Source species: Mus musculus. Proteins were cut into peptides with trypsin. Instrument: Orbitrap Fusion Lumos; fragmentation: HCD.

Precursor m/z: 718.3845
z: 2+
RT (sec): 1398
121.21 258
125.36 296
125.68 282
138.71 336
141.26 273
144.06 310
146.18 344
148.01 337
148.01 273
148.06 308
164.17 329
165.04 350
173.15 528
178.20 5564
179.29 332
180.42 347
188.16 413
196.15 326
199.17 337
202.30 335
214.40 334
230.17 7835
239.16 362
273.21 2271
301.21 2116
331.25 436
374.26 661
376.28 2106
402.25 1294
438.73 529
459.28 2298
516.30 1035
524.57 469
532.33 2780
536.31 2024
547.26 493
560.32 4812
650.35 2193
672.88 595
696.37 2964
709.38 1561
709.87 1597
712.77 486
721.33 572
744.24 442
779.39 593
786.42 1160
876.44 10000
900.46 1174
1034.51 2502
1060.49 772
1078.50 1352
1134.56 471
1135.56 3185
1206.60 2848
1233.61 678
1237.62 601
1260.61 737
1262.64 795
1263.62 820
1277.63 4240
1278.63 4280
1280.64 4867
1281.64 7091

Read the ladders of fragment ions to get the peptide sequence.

The precursor ion (m/z 718.3845, charge 2+) has a neutral mass of 1434.754 Da.

The y series is read from the C-terminus and starts from water plus a proton (19.018):
y1 376.28: +357.26 = K(+229.16)
y2 536.31: +160.03 = C(+57.02)
y3 650.35: +114.04 = N
y4 779.39: +129.04 = E
y5 876.44: +97.05 = P
y7 1034.51: +158.07 = perhaps A + S, or G + T (order unknown)
y8 1135.56: +101.05 = T
From the last y ion to the intact peptide (MH+): 300.20 = A with the terminal +229.16

We read the b series from the N-terminus, starting from a proton (1.007):
b1 301.21: +300.20 = A with the terminal +229.16
b2 402.25: +101.04 = T
b3 459.28: +57.03 = G
b4 560.32: +101.04 = T
b6 786.42: +226.10 = perhaps E + P (order unknown)
b7 900.46: +114.04 = N
b8 1060.49: +160.03 = C(+57.02)
What is left from the last b ion to MH+ less water: 357.26 = K(+229.16)

[TMT6plex]-ATGTPENC[Carbamidomethyl]K[TMT6plex] matches; calculated mass 1434.754 Da.

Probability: 0.99
Fragment ions: 230.17 is cleaved tag; 273.21 is a1; 301.21 is b1; 374.26 is a2; 376.28 is y1; 402.25 is b2; 438.73 is y5²⁺; 459.28 is b3; 532.33 is a4; 536.31 is y2; 560.32 is b4; 650.35 is y3; 709.38 is p-H2O²⁺; 709.87 is p-NH3²⁺; 779.39 is y4; 786.42 is b6; 876.44 is y5; 900.46 is b7; 1034.51 is y7; 1060.49 is b8; 1135.56 is y8